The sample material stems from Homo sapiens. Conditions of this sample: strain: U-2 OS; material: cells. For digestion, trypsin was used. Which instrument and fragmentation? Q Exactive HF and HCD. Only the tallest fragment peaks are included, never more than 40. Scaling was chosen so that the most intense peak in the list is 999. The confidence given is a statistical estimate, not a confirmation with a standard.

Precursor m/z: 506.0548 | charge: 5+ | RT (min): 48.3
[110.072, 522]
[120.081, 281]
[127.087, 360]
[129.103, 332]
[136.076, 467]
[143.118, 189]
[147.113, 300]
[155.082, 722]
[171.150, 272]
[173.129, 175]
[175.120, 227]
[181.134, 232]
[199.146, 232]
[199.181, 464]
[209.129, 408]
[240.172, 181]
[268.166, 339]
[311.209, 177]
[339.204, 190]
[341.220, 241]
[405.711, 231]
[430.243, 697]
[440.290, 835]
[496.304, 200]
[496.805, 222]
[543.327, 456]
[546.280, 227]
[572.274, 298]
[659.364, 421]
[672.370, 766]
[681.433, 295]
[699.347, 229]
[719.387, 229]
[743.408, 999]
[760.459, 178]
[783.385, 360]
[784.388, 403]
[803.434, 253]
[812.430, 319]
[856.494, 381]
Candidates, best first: {"M[Oxidation]SIASSHGGHPLDVPDHIIAYHR": "60%", "other": "40%"}
Observed mass: 2525.238 Da
Ion assignments: 110.072 = immonium H, 136.076 = immonium Y, 175.120 = y1, 546.280 = y4, 659.364 = y5